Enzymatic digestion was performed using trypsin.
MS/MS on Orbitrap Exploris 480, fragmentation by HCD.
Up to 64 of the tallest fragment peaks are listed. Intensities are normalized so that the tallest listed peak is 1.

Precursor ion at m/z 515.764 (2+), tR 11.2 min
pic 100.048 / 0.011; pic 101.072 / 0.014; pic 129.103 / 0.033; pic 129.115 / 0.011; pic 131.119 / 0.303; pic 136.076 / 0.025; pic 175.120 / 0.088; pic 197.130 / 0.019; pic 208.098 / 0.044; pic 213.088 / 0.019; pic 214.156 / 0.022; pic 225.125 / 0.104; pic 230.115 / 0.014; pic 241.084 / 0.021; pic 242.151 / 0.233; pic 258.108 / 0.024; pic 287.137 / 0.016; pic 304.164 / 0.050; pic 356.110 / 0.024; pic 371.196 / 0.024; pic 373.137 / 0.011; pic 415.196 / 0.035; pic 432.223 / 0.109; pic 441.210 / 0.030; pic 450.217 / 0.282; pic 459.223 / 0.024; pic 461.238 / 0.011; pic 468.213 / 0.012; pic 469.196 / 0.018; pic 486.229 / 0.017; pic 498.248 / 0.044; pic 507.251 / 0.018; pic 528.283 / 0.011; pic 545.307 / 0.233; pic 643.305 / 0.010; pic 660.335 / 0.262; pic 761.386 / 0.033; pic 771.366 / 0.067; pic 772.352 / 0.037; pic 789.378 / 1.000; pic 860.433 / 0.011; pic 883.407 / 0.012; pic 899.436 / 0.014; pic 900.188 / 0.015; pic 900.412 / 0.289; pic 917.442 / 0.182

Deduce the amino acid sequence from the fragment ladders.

With m/z 515.764 and charge 2+, the precursor has a neutral mass of 1029.513 Da.

y ions read from the C-terminal end; the starting point is water plus a proton (19.018):
y1 175.120: +156.102 = R
y2 304.164: +129.044 = E
y3 432.223: +128.059 = Q
y4 545.307: +113.084 = L/I
y5 660.335: +115.028 = D
y6 789.378: +129.043 = E
y7 917.442: +128.064 = Q
Going from the last y ion to the whole peptide (MH+): 113.08 = L/I

We read the b series from the N-terminus, starting from a proton (1.007):
b2 242.151: +241.144 = a gap that could be L/I + Q
b3 371.196: +129.045 = E

Peptide matched to the spectrum: LQEDLQER, computed mass 1029.509 Da. Telling L from I takes more than these masses.

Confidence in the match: 99%
Matched peaks: 101.072 Q immonium; 129.115 R immonium; 175.120 y1; 214.156 a2; 225.125 b2-NH3; 230.115 int(QE-CO); 242.151 b2; 258.108 int(QE); 287.137 y2-NH3; 304.164 y2; 371.196 b3; 373.137 int(QED); 415.196 y3-NH3; 432.223 y3; 450.217 y7-H2O++; 459.223 y7++; 468.213 b4-H2O; 469.196 b4-NH3; 507.251 precursor-NH3++; 528.283 y4-NH3; 545.307 y4; 643.305 y5-NH3; 660.335 y5; 771.366 y6-H2O; 772.352 y6-NH3; 789.378 y6; 899.436 y7-H2O; 900.412 y7-NH3; 917.442 y7